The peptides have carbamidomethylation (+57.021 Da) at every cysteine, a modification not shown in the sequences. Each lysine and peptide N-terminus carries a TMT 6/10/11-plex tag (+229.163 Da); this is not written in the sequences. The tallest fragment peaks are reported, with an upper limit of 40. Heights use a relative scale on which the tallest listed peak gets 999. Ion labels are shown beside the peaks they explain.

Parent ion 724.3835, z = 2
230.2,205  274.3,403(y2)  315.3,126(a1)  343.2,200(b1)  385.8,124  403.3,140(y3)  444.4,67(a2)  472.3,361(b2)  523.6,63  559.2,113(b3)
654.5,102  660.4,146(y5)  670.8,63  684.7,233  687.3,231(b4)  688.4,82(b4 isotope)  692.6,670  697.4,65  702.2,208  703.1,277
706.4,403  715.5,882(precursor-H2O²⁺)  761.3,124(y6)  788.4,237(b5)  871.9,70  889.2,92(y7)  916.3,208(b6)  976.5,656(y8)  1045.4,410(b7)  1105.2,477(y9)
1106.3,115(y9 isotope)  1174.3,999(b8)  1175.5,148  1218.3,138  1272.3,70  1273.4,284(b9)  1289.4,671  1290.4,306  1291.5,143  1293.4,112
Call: IESQTQEEVR
Reliability: high
Molecular formula: C57[13C]4H103N16[15N]O23; Calculated mass: 1446.7517 Da; Backbone bonds with an ion: 9 of 9; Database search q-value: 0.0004; Observed mass: 1446.752 Da; Order taken from the database: none

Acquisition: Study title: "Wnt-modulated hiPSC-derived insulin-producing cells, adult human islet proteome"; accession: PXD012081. The sample was taken from Homo sapiens. Sample details: run type: fraction series; material: hiPSC-derived pancreatic endocrine cells and adult pancreatic islets (mixed in TMT pool); extract: basic pH reversed-phase peptide fraction. The proteins were cleaved with trypsin. Instrument used: Orbitrap Fusion. Fragmentation used: CID. Fragment m/z values are accurate only to about 0.5.